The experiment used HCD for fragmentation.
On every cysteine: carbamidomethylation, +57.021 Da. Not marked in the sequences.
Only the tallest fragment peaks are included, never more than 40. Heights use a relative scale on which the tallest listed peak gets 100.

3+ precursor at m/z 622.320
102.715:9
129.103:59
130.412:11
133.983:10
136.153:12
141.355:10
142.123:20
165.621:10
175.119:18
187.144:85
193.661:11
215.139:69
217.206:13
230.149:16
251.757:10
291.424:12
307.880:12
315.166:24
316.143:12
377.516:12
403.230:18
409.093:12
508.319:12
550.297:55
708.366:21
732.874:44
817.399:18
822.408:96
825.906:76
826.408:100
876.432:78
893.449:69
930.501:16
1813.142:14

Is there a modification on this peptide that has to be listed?
No, none.

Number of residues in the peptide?
17 residues in total.

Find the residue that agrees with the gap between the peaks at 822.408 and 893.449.
For a gap of 71.041, the match is alanine (A), with residue mass 71.037.

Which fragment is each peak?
{"175.119": "y1 +R", "403.230": "y3 +VE", "550.297": "y4 +F", "708.366": "y6 +SA", "822.408": "y7 +N", "893.449": "y8 +A", "732.874": "y13^2", "825.906": "y15^2 +GE", "876.432": "y16^2 +T", "215.139": "b2 +IT", "817.399": "y15-17^2", "187.144": "a2", "230.149": "TK internal", "826.408": "y15^2+i"}

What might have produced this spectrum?
ITGETKDQVANSAFVER, probability 99%

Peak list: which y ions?
y1, y3, y4, y6, y7, y8, y13, y15 and y16.

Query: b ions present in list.
b2.

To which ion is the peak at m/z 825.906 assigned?
You are looking at y15^2 at m/z 825.906, which corresponds to the last 15 residues (GETKDQVANSAFVER), charge 2+.